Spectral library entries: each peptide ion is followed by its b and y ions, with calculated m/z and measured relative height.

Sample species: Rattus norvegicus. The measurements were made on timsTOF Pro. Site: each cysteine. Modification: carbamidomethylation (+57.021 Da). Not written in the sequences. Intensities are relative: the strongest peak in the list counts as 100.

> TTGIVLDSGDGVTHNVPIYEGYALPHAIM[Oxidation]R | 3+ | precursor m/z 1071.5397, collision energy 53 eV
260.124/70 b3
322.171/84 y5^2
370.697/55 y6^2
373.208/57 b4
435.238/8 y3
472.277/51 b5
506.276/86 y4
572.800/35 y10^2
585.361/100 b6
700.388/37 b7
718.853/58 y12^2
740.387/71 y6
823.922/55 y14^2
853.471/29 y7
924.508/46 y8
999.007/41 y17^2
1144.593/37 y10
1257.116/50 y23^2
1314.629/54 y24^2
1389.690/51 b27^2
1420.705/39 y26^2
1477.247/46 y27^2

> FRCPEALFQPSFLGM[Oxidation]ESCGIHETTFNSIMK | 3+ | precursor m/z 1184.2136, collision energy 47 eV
278.153/51 y2
391.237/43 y3
604.292/100 y10^2
689.345/41 y12^2
690.303/36 b5
739.381/33 y6
761.340/8 b6
874.424/64 b7
941.476/44 y8
963.948/30 b16^2
1021.492/29 b8
1035.968/66 y18^2
1070.519/17 y9
1149.551/17 b9
1172.532/19 b20^2
1201.545/25 y21^2
1377.683/43 y12
1480.164/44 b25^2

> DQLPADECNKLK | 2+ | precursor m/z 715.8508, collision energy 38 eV
244.093/89 b2
357.177/39 b3
502.335/93 y4
525.267/100 b5
791.408/55 y6
906.435/49 y7
977.472/39 y8
1074.525/84 y9
1171.505/11 b10
1187.609/10 y10

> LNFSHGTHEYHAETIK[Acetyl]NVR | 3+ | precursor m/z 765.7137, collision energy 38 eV
228.134/60 b2
375.203/49 b3
388.230/75 y3
447.714/51 b8^2
462.235/47 b4
512.236/12 b9^2
555.307/87 y9^2
558.336/8 y4
593.767/35 b10^2
599.294/65 b5
636.838/80 y10^2
656.315/9 b6
662.297/60 b11^2
671.420/63 y5
697.815/76 b12^2
701.360/47 y11^2
757.363/20 b7
762.337/69 b13^2
769.889/50 y12^2
772.468/58 y6
812.861/56 b14^2
820.413/100 y13^2
848.924/40 y14^2
894.422/45 b8
901.510/59 y7
917.453/40 y15^2
960.969/27 y16^2
972.547/57 y8
1023.464/33 b9
1034.503/40 y17^2
1109.606/58 y9
1186.528/8 b10

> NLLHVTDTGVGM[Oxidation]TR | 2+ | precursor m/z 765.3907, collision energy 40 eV
276.167/90 y2
341.218/54 b3
478.277/66 b4
480.223/38 y4
577.346/9 b5
678.393/31 b6
737.361/53 y7
793.420/9 b7
852.388/68 y8
953.436/55 y9
1050.558/18 b10
1052.504/100 y10
1189.563/78 y11
1254.615/19 b12

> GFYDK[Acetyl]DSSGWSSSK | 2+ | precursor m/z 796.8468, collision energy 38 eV
205.097/62 b2
234.145/92 y2
321.177/65 y3
368.160/78 b3
408.209/100 y4
483.187/73 b4
594.288/93 y5
651.310/47 y6
653.293/56 b5
738.342/62 y7
768.320/31 b6
825.374/72 y8
855.352/35 b7
940.401/52 y9
942.384/27 b8
1110.506/31 y10
1185.485/35 b10
1225.533/43 y11
1359.549/18 b12
1388.596/8 y12

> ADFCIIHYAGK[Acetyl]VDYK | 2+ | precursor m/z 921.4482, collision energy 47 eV
310.176/100 y2
334.140/66 b3
425.203/44 y3
494.170/59 b4
524.271/51 y4
607.254/80 b5
694.377/41 y5
720.339/49 b6
751.398/71 y6
822.436/56 y7
857.397/26 b7
985.499/69 y8
1020.461/35 b8
1091.498/16 b9
1122.558/70 y9
1148.519/33 b10
1235.642/59 y10
1318.625/10 b11
1348.726/20 y11
1417.693/36 b12
1508.757/26 y12
1532.720/5 b13

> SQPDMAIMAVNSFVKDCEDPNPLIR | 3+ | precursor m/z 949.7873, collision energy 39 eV
216.098/27 b2
428.178/100 b4
498.340/57 y4
559.218/58 b5
630.255/5 b6
709.436/26 y6
743.339/24 b7
874.380/31 b8
987.491/54 y17^2
1053.011/69 y18^2
1109.553/50 y19^2
1145.072/25 y20^2
1316.632/40 y23^2

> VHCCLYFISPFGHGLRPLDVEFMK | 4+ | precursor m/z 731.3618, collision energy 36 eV
237.135/49 b2
278.153/65 y2
397.165/36 b3
417.175/52 b6^2
425.222/61 y3
490.710/23 b7^2
557.196/15 b4
624.344/41 y10^2
652.855/31 y11^2
653.333/40 y5
670.280/53 b5
749.895/32 y13^2
768.360/36 y6
809.868/44 b13^2
833.343/33 b6
871.956/100 y15^2
915.472/36 y16^2
972.014/82 y17^2
980.412/48 b7
1045.548/72 y18^2
1127.080/55 y19^2
1304.703/16 y11

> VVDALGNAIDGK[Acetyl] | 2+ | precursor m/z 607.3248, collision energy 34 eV
246.145/33 y2
314.171/66 b3
361.172/100 y3
385.208/43 b4
474.256/27 y4
498.292/26 b5
545.293/19 y5
555.314/25 b6
659.336/42 y6
669.357/47 b7
716.357/72 y7
740.394/69 b8
829.441/28 y8
853.478/65 b9
900.479/23 y9
968.505/14 b10
1015.505/24 y10
1025.526/21 b11